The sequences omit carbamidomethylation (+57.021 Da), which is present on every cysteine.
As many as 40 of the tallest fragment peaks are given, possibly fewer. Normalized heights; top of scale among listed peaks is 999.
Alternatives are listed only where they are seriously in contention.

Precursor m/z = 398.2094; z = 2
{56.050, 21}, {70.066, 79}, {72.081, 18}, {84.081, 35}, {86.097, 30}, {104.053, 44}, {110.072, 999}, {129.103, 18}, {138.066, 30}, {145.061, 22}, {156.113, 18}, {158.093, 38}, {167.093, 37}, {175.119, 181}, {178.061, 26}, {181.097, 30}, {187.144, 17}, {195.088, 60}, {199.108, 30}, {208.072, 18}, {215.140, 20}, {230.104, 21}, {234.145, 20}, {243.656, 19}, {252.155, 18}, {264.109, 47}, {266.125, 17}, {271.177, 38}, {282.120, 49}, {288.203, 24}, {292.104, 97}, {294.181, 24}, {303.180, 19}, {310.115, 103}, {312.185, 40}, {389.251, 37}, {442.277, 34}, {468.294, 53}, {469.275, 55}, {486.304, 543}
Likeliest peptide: DGHPTLR
Certainty: 98%
PTMs: none
Elemental formula: C33H54N12O11
Monoisotopic mass: 794.4035 Da
Error: +0.9 ppm
Matched intensity: 87%
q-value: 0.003
Observed mass: 794.404 Da
Stretches of unproven order: D1-G2
Explained peaks:
{56.050, 21} [n/a], {70.066, 79} [imm. P], {72.081, 18} [n/a], {84.081, 35} [n/a], {86.097, 30} [imm. L/I], {104.053, 44} [n/a], {110.072, 999} [imm. H], {129.103, 18} [n/a], {138.066, 30} [n/a], {145.061, 22} [a2], {156.113, 18} [n/a], {158.093, 38} [y1-NH3], {167.093, 37} [int GH-CO], {175.119, 181} [y1], {178.061, 26} [n/a], {181.097, 30} [int PT-H2O], {187.144, 17} [int TL-CO], {195.088, 60} [int GH], {199.108, 30} [int PT], {208.072, 18} [n/a], {215.140, 20} [int TL], {230.104, 21} [n/a], {234.145, 20} [n/a], {243.656, 19} [y4++], {252.155, 18} [n/a], {264.109, 47} [n/a], {266.125, 17} [n/a], {271.177, 38} [y2-NH3], {282.120, 49} [a3], {288.203, 24} [y2], {292.104, 97} [b3-H2O], {294.181, 24} [n/a], {303.180, 19} [y5-H2O++], {310.115, 103} [b3], {312.185, 40} [y5++], {389.251, 37} [y3], {442.277, 34} [n/a], {468.294, 53} [y4-H2O], {469.275, 55} [y4-NH3], {486.304, 543} [y4]

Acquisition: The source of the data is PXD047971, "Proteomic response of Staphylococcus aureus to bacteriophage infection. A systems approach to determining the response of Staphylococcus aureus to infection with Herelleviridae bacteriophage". Sampled organism(s): Staphylococcus aureus. Experimental condition: strain: SA191REV (sequence type 239); material: cells; medium: LB. For digestion, trypsin was used. MS instrument: Q Exactive HF.